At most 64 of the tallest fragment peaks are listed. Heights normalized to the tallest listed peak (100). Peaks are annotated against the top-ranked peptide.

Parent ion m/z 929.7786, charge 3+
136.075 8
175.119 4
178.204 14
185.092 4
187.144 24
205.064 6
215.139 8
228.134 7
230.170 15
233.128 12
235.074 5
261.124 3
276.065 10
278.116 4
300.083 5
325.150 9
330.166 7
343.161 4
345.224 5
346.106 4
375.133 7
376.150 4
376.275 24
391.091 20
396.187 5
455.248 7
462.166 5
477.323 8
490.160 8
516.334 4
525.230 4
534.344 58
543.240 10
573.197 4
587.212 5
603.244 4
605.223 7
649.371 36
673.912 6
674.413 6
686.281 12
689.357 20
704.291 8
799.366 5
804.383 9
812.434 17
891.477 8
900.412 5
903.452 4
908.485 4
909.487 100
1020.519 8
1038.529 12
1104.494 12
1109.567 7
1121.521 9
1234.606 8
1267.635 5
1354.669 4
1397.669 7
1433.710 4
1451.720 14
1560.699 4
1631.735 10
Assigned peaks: imm. Y (136.075), PS internal (185.092), a2 (187.144), M[Oxidation]G internal (205.064), b2 (215.139), intact tag (230.170), PY-CO internal (233.128), PY internal (261.124), DC[Carbamidomethyl] internal (276.065), b3 (330.166), GTPS internal (343.161), C[Carbamidomethyl]DV internal (375.133), PYD internal (376.150), y1 (376.275), DC[Carbamidomethyl]D internal (391.091), y6++ (455.248), y2 (477.323), DC[Carbamidomethyl]DV internal (490.160), y3-H2O (516.334), y3 (534.344), PSGTAE internal (543.240), b5-H2O (587.212), b5 (605.223), y4 (649.371), b6-H2O (686.281), b6 (704.291), b7-H2O (799.366), y5 (812.434), y6-H2O (891.477), b8-H2O (900.412), y6 (909.487), y7-H2O (1020.519), y7 (1038.529), y8 (1109.567), y10 (1267.635), y11 (1354.669), y12-H2O (1433.710), y12 (1451.720)
Hits:
* TIDC[Carbamidomethyl]DVITLM[Oxidation]GTPSGTAEPYDGTK[TMT6plex]	99%
Modifications: carbamidomethylation on C4, oxidation on M10 and a TMT 6/10/11-plex tag on K24; Elemental formula: C115[13C]4H192N27[15N]O44S2; Calculated mass: 2786.3193 Da; Cleavages seen: 15 of 23; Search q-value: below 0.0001; Observed mass: 2786.314 Da

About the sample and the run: Taxon: Mus musculus. Conditions of this sample: run type: fraction series; material: liver; genotype: Hlcs floxed; time: 24 h fasted; tmt mix: eGFP-injected control and iCre-injected Hlcs liver knockout; fraction: 24. The proteins had been digested by trypsin. Precursors were fragmented using HCD; instrument: Orbitrap Fusion Lumos.